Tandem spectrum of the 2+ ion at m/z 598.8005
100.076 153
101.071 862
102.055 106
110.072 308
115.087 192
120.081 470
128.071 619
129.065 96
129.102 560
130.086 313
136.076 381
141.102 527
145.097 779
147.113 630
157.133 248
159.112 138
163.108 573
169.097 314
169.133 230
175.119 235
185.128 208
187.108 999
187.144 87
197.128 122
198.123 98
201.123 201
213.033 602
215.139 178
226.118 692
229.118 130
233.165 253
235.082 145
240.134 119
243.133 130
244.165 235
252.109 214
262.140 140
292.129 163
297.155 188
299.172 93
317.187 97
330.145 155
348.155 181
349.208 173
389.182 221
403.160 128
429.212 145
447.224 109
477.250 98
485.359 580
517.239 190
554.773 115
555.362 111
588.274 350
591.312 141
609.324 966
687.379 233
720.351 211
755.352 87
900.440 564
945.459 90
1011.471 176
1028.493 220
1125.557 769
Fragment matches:
ion	m/z
y1	147.113
y5	609.324
y7	900.440
y9	1125.557
b2	169.097
b3	297.155
b5	588.274
y1-H2O	129.102
y1-NH3	130.086
y5-H2O	591.312
y6-NH3	720.351
y8-NH3	1011.471
y9-NH3²⁺	554.773
a2	141.102
PQY internal	389.182
PQYQ internal	517.239
imm Q	101.071
imm Y	136.076
Best candidate: APQYQP[Oxidation]YSVK
How sure: 30%
Neutral mass: 1195.586 Da

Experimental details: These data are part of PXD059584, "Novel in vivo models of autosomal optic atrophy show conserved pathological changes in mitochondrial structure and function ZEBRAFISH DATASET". Biological source: Danio rerio. Sample conditions: material: larval heads. The protease used was trypsin. Analysis was carried out on Q Exactive. Where isotope peaks gave a fragment's charge, it was converted to its singly charged m/z.